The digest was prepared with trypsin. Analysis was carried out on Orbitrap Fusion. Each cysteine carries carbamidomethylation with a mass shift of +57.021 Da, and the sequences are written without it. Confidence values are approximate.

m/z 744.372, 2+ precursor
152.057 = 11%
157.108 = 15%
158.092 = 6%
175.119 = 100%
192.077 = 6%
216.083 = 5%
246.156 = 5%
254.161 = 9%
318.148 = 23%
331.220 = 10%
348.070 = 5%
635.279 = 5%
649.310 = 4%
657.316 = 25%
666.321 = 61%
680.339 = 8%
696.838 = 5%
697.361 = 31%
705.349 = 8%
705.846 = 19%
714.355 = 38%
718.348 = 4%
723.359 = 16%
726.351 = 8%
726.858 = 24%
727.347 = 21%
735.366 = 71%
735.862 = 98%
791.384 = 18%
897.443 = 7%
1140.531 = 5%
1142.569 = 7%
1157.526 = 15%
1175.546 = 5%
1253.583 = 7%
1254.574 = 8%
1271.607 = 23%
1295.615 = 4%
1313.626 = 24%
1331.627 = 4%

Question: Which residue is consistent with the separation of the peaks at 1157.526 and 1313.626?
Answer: The separation is 156.100, consistent with arginine (R) at residue mass 156.101.

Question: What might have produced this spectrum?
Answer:
#1 RPAGISDAEMERR, probability 0.99

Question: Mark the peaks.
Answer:
175.119 y1 +R
331.220 y2 +R
791.384 y6
1331.627 y12
666.321 y12^2
254.161 b2 +RP
697.361 b7
897.443 b9 +AE
1157.526 b11 +ME
1313.626 b12 +R
657.316 b12^2
157.108 y1-H2O
158.092 y1-NH3
680.339 b7-NH3
1295.615 b12-H2O
735.366 prec-H2O^2
735.862 prec-NH3^2

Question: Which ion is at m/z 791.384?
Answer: m/z 791.384, ion y6, the last 6 residues (AEMERR), charge 1+.

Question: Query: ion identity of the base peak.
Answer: m/z 175.119 is assigned as y1, that is, the last residue (R), charge 1+.